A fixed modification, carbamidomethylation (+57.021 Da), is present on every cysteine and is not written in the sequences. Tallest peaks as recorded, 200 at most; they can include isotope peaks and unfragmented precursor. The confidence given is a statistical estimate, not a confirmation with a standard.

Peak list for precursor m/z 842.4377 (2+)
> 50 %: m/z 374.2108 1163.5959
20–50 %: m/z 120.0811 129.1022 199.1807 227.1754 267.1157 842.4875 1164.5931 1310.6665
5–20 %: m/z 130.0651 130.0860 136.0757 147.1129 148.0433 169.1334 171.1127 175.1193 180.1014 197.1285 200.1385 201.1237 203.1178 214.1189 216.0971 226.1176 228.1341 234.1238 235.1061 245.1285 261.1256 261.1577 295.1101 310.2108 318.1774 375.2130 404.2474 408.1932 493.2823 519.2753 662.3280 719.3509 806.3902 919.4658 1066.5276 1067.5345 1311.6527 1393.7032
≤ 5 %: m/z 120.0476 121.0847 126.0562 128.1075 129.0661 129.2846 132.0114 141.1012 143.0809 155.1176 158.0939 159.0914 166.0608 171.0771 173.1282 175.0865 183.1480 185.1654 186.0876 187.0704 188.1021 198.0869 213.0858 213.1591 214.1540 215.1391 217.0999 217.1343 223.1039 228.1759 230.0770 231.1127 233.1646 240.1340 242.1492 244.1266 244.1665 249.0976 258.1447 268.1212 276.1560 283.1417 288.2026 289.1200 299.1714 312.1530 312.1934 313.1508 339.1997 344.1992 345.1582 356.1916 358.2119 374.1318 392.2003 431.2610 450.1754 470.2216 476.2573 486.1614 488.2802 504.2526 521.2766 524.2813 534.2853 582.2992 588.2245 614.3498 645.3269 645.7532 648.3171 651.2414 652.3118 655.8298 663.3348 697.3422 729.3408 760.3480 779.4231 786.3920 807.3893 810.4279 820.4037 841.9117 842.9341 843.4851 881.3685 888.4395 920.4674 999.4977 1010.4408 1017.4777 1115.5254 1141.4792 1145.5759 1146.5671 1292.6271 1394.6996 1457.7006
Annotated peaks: 147.1129 (y1); 276.1560 (y2); 404.2474 (y3); 519.2753 (y4); 648.3171 (y5); 719.3509 (y6); 806.3902 (y7); 919.4658 (y8); 1066.5276 (y9); 1163.5959 (y10); 582.2992 (y10(2+)); 1310.6665 (y11); 655.8298 (y11(2+)); 1457.7006 (y12); 729.3408 (y12(2+)); 227.1754 (b2); 374.2108 (b3); 521.2766 (b4); 129.1022 (y1-H2O); 130.0860 (y1-NH3); 258.1447 (y2-H2O); 1145.5759 (y10-H2O); 1292.6271 (y11-H2O); 1393.7032 (y12-CH4SO); 310.2108 (b3-CH4SO); 199.1807 (a2); 493.2823 (a4); 173.1282 (int(LS-CO)); 201.1237 (int(LS)); 217.1343 (int(FP-CO)); 233.1646 (int(FL-CO)); 244.1266 (int(DK)); 245.1285 (int(FP)); 261.1256 (int(LM[Oxidation])); 261.1577 (int(FL)); 267.1157 (int(M[Oxidation]F-CO)); 295.1101 (int(M[Oxidation]F)); 358.2119 (int(PFL)); 408.1932 (int(LM[Oxidation]F)); 645.3269 (int(PFLSAE)); 120.0811 (Imm-F); 121.0847 (Imm-F+i); 228.1759 (b2+i); 268.1212 (int(M[Oxidation]F-CO)+i); 375.2130 (b3+i); 807.3893 (y7+i); 920.4674 (y8+i); 1067.5345 (y9+i); 1164.5931 (y10+i); 1394.6996 (y12-CH4SO+i)
Shortlist:
* ILM[Oxidation]FPFLSAEDKEK - secure, 99%
Theoretical neutral mass: 1682.8589 Da
Precursor mass error: +1.1 ppm
Cleavage: one end was not made by the enzyme

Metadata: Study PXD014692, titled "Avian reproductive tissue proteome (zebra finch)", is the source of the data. The sample was prepared from Taeniopygia guttata. Experimental condition: run type: fraction series; extract: RIPA buffer protein extract, SDS-PAGE in-gel tryptic digest. enzyme=trypsin. Instrument: Q Exactive (fragmentation by HCD).